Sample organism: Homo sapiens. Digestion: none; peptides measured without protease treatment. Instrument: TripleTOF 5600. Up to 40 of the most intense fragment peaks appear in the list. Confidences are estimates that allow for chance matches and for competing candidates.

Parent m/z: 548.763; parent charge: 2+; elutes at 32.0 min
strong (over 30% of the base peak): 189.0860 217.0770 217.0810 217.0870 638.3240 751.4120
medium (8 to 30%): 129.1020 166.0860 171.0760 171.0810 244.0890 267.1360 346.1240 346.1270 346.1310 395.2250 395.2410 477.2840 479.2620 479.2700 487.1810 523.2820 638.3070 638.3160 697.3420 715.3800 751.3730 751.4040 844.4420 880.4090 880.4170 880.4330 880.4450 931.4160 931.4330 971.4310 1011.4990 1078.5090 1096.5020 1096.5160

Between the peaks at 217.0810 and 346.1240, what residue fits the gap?
They sit 129.0430 apart, and that matches glutamate (E) (residue mass 129.0426).

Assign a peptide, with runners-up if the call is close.
SEELDQKTF (prob. 99%)

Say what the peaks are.
166.0860 y1; 189.0860 a2; 217.0810 b2; 267.1360 y2; 346.1240 b3; 395.2250 y3; 523.2820 y4; 638.3160 y5; 751.4040 y6; 880.4450 y7; 931.4330 b8; 1096.5160 p

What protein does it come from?
Chromodomain-helicase-DNA-binding protein 1 (CHD1, O14646), residues 1406 to 1414.

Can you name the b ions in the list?
b2, b3 and b8.

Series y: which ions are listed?
y1, y2, y3, y4, y5, y6 and y7.

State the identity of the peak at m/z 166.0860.
The m/z 166.0860 peak is y1, meaning the last residue (F), charge 1+.